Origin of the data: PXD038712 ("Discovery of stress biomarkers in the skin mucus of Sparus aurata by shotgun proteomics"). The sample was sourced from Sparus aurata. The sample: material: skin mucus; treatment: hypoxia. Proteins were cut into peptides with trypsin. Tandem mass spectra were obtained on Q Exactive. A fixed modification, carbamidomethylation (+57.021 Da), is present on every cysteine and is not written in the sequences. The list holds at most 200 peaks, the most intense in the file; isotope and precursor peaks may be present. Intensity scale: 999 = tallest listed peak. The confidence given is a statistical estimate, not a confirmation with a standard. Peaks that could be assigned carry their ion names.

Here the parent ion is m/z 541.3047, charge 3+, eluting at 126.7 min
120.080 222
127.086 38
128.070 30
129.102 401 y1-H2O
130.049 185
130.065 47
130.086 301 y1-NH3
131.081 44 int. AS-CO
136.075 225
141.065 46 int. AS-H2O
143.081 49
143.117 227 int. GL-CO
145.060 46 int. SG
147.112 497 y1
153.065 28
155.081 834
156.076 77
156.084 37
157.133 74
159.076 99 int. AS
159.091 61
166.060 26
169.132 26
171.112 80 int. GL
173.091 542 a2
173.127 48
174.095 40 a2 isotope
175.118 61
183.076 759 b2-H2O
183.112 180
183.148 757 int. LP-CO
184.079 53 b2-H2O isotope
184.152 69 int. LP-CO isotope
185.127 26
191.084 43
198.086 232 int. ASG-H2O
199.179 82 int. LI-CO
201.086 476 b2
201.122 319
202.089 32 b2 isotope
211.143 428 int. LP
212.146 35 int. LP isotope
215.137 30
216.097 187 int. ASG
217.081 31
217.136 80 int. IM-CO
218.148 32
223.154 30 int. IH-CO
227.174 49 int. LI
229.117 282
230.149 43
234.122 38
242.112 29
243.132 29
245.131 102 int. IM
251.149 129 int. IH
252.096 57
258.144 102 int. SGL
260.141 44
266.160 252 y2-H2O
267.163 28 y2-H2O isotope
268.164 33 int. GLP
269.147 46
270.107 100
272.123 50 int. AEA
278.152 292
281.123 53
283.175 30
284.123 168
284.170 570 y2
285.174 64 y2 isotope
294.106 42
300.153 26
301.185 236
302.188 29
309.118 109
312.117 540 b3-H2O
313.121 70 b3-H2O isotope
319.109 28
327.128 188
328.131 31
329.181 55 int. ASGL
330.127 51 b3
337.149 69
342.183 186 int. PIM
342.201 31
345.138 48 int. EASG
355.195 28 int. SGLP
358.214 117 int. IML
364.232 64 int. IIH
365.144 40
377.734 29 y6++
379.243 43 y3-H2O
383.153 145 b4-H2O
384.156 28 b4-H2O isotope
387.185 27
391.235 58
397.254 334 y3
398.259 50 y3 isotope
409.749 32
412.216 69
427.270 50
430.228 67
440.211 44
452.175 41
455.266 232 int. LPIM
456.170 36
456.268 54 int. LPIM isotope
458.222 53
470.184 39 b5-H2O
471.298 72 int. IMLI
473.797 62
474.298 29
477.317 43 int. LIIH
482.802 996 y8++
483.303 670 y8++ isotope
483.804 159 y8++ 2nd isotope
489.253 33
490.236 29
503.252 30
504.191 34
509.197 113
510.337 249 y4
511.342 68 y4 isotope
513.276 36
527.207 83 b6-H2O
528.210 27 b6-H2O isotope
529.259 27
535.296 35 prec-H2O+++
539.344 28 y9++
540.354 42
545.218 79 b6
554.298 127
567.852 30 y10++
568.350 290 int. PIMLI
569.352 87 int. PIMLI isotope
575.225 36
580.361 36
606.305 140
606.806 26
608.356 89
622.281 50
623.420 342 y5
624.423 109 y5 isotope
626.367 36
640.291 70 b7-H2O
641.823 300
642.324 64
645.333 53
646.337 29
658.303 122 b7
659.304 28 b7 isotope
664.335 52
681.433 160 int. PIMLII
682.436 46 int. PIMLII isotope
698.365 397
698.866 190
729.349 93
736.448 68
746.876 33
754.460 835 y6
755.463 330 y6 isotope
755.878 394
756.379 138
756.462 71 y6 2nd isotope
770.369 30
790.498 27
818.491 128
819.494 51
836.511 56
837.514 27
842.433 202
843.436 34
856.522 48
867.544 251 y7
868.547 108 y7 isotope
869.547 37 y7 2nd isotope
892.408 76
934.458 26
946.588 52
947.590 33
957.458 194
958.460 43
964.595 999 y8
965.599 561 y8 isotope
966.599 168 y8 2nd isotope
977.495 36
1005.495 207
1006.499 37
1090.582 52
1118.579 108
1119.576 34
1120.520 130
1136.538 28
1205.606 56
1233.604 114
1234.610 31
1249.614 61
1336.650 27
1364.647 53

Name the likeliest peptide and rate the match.
1. EAEASGLPIMLIIHK: secure

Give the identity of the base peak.
You are looking at y8 at m/z 964.595, which corresponds to the last 8 residues (PIMLIIHK), charge 1+.